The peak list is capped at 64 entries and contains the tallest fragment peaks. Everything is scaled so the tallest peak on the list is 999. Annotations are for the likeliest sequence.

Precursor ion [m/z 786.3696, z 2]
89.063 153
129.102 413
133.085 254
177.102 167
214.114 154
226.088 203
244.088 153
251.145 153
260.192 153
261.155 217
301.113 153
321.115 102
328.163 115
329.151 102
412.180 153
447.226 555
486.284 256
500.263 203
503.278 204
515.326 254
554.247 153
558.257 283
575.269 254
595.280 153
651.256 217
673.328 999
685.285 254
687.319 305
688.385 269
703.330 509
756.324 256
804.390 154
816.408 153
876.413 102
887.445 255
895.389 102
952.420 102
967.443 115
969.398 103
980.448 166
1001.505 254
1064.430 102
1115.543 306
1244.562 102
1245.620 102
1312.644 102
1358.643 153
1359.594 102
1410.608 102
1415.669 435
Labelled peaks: [(261.155, "y(2) +NK"), (447.226, "y(4) +GE"), (575.269, "y(5) +Q"), (703.330, "y(6) +Q"), (816.408, "y(7) +I"), (887.445, "y(8) +A"), (1001.505, "y(9) +N"), (1115.543, "y(10) +N"), (1358.643, "y(12) +NE"), (1415.669, "y(13) +G"), (328.163, "b(3) +[Carbamidomethyl]-VGN"), (685.285, "b(6) +ENN"), (756.324, "b(7) +A"), (558.257, "y(5)-17"), (980.448, "b(9)-17"), (129.102, "a(1)"), (301.113, "internal GNE")]
Match: [Carbamidomethyl]-VGNENNAIQQGENK
Estimated probability: 0.85
Competing matches: none of these (prob. 0.15)
PTMs: carbamidomethylation on the N-terminus; Error: -5.7 ppm; Intensity explained: 44%; Backbone bonds with an ion: 11 of 13; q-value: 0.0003; Measured neutral mass: 1570.725 Da; Order taken from the database: G11-E12, N13-K14

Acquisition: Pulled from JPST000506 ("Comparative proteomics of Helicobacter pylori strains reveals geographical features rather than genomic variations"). Conditions of this sample: organism: Helicobacter pylori. Digestion protease: trypsin.